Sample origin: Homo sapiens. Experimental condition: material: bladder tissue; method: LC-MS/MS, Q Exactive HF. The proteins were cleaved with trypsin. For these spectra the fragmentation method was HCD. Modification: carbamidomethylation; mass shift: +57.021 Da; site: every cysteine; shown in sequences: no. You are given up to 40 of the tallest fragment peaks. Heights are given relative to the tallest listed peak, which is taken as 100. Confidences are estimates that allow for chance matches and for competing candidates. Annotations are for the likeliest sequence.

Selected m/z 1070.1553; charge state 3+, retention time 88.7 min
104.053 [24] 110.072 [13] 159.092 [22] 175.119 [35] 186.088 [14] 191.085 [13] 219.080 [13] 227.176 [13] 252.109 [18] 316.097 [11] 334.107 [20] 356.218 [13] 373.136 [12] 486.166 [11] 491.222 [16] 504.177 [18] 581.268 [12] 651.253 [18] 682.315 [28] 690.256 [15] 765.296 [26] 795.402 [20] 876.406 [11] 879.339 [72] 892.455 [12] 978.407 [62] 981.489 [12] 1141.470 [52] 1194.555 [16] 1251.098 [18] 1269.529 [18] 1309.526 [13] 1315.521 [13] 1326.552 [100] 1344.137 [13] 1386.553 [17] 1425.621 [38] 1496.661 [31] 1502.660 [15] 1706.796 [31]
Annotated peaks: 175.119 y1 +R; 491.222 y4 +SND; 651.253 y5 +C; 765.296 y6 +N; 879.339 y7 +N; 978.407 y8 +V; 1141.470 y9 +Y; 1269.529 y10 +Q; 1326.552 y11 +G; 1425.621 y12 +V; 1496.661 y13 +A; 1706.796 y15 +PL; 1194.555 y21(2+); 1251.098 y22(2+) +L; 1344.137 y23(2+) +W; 219.080 b2 +MS; 334.107 b3 +D; 1502.660 b13; 1309.526 y11-NH3; 316.097 b3-H2O; 504.177 b5-H2O; 690.256 b6-H2O; 191.085 a2; 186.088 int GQ; 252.109 int HN; 104.053 imm(M); 110.072 imm(H); 159.092 imm(W)
Match: MSDSTWLTSEIHNPLAVGQYVNNCSNDR
How sure: firm
Modified residues: only the fixed ones
From protein: SET domain-containing protein 9 (SETD9, Q8NE22)
Location: 210-237
Species: Homo sapiens
Stretches of unproven order: M1-S2, S4-T5, T8-N13, P14-L15, S25-D27